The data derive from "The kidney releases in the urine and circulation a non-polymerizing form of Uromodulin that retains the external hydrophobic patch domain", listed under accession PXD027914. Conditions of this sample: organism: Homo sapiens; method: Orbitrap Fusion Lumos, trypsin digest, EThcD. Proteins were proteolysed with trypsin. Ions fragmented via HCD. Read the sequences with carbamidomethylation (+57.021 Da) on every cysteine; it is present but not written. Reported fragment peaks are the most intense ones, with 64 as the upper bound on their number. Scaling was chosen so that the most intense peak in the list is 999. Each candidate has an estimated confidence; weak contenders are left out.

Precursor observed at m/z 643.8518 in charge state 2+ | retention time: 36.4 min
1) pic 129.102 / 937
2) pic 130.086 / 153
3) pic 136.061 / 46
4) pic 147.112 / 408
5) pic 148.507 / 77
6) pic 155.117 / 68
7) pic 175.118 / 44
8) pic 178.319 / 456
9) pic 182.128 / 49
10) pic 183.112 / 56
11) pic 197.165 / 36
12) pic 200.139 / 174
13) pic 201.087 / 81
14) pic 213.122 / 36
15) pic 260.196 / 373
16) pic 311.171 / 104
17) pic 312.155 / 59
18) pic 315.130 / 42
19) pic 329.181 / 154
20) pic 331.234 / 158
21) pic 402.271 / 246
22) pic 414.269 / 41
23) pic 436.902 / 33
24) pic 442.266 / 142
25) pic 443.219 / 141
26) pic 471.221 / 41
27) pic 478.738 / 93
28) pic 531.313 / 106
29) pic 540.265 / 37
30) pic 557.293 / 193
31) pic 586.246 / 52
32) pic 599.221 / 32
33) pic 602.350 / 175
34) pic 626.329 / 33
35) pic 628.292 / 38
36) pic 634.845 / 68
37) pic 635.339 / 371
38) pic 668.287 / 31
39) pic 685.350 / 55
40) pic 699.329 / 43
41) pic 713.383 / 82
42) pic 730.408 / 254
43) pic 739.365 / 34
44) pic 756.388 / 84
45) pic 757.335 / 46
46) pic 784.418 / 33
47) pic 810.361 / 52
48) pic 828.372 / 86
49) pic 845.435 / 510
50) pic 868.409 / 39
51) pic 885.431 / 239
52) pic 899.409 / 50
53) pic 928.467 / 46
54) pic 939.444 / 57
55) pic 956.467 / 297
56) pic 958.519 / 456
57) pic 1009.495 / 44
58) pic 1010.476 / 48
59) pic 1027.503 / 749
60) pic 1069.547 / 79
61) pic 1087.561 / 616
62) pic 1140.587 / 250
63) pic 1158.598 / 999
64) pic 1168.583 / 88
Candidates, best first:
1. KAELDQAEAALK | 0.99
Modifications: none
Elemental formula: C55H95N15O20
Monoisotopic mass: 1285.6878 Da
Explained intensity: 87%
Observed mass: 1285.689 Da
Stretches of unproven order: none
Peaks accounted for:
1) pic 129.102 / 937 "y1-H2O+"
2) pic 130.086 / 153 "y1-NH3+"
3) pic 136.061 / 46 "unknown"
4) pic 147.112 / 408 "y1+"
5) pic 148.507 / 77 "unknown"
6) pic 155.117 / 68 "unknown"
7) pic 175.118 / 44 "unknown"
8) pic 178.319 / 456 "unknown"
9) pic 182.128 / 49 "b2-H2O+"
10) pic 183.112 / 56 "b2-NH3+"
11) pic 197.165 / 36 "unknown"
12) pic 200.139 / 174 "b2+"
13) pic 201.087 / 81 "internal AE"
14) pic 213.122 / 36 "unknown"
15) pic 260.196 / 373 "y2+"
16) pic 311.171 / 104 "b3-H2O+"
17) pic 312.155 / 59 "b3-NH3+"
18) pic 315.130 / 42 "internal DQA"
19) pic 329.181 / 154 "b3+"
20) pic 331.234 / 158 "y3+"
21) pic 402.271 / 246 "y4+"
22) pic 414.269 / 41 "a4+"
23) pic 436.902 / 33 "unknown"
24) pic 442.266 / 142 "b4+"
25) pic 443.219 / 141 "b8++"
26) pic 471.221 / 41 "unknown"
27) pic 478.738 / 93 "b9++"
28) pic 531.313 / 106 "y5+"
29) pic 540.265 / 37 "b5-NH3+"
30) pic 557.293 / 193 "b5+"
31) pic 586.246 / 52 "unknown"
32) pic 599.221 / 32 "unknown"
33) pic 602.350 / 175 "y6+"
34) pic 626.329 / 33 "unknown"
35) pic 628.292 / 38 "unknown"
36) pic 634.845 / 68 "parent-H2O++"
37) pic 635.339 / 371 "parent-NH3++"
38) pic 668.287 / 31 "unknown"
39) pic 685.350 / 55 "b6+"
40) pic 699.329 / 43 "unknown"
41) pic 713.383 / 82 "y7-NH3+"
42) pic 730.408 / 254 "y7+"
43) pic 739.365 / 34 "b7-NH3+"
44) pic 756.388 / 84 "b7+"
45) pic 757.335 / 46 "unknown"
46) pic 784.418 / 33 "unknown"
47) pic 810.361 / 52 "unknown"
48) pic 828.372 / 86 "unknown"
49) pic 845.435 / 510 "y8+"
50) pic 868.409 / 39 "b8-NH3+"
51) pic 885.431 / 239 "b8+"
52) pic 899.409 / 50 "unknown"
53) pic 928.467 / 46 "a9+"
54) pic 939.444 / 57 "b9-NH3+"
55) pic 956.467 / 297 "b9+"
56) pic 958.519 / 456 "y9+"
57) pic 1009.495 / 44 "b10-H2O+"
58) pic 1010.476 / 48 "b10-NH3+"
59) pic 1027.503 / 749 "b10+"
60) pic 1069.547 / 79 "y10-H2O+"
61) pic 1087.561 / 616 "y10+"
62) pic 1140.587 / 250 "b11+"
63) pic 1158.598 / 999 "y11+"
64) pic 1168.583 / 88 "unknown"